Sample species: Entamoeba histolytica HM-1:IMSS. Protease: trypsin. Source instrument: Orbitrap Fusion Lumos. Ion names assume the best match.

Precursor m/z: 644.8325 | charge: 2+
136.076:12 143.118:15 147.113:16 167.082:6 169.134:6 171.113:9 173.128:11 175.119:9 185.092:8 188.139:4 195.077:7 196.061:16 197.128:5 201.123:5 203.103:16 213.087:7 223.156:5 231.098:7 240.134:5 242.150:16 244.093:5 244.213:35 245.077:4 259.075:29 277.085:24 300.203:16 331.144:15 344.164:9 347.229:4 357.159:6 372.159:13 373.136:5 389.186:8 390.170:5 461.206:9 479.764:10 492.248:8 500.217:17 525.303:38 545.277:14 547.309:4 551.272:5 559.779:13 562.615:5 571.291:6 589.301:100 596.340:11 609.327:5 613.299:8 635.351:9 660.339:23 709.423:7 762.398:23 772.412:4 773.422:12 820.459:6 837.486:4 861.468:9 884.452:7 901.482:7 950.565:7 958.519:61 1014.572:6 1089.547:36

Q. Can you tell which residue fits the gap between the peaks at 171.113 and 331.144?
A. The difference is 160.031, which corresponds to cysteine (C) with carbamidomethylation, residue mass 160.031.

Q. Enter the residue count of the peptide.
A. 12 residues in total.

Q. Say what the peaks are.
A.
143.118  a2+
147.113  y1+
171.113  b2+
331.144  b3+
347.229  y3+
357.159  int. C[+57.0215]PV
479.764  y9++
547.309  y5+
559.779  y10++
762.398  y7+
861.468  y8+
958.519  y9+

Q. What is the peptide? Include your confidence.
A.
- GLC[+57.0215]PVSQAESIK	almost certain
Probably mixed in: EM[+15.9949]IQLAPPTM[+15.9949]K (2+, m/z 645.83): b2+ 277.085, b3+ 390.170, y4+ 492.248, y5+ 589.301, y6+ 660.339, y7+ 773.422, y8+ 901.482